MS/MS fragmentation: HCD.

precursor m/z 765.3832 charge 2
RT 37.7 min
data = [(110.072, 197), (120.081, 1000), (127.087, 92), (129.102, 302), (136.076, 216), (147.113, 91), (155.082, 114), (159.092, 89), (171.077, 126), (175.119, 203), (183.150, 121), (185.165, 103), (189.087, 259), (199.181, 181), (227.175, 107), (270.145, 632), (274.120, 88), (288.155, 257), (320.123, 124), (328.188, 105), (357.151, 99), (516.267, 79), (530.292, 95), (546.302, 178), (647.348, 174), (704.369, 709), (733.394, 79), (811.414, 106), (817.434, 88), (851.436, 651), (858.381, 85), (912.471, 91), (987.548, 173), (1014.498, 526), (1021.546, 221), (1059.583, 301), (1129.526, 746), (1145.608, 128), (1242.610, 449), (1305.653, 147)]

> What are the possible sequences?
1) TSVLDYFGTGSVQR [secure, 99%]

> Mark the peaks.
120.081 is imm. F; 1129.526 is y10; 704.369 is y7; 851.436 is y8; 270.145 is b3-H2O; 1014.498 is y9; 1242.610 is y11; 189.087 is b2; 288.155 is b3; 136.076 is imm. Y; 175.119 is y1; 546.302 is y5; 647.348 is y6; 171.077 is b2-H2O; 328.188 is internal VLD; 516.267 is b5

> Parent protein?
Replication factor C subunit 1 (RFC1, P35251), residues 163 to 176.

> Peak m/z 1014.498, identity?
m/z 1014.498, ion y9, the last 9 residues (YFGTGSVQR), charge 1+.

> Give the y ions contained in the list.
y1, y5, y6, y7, y8, y9, y10 and y11.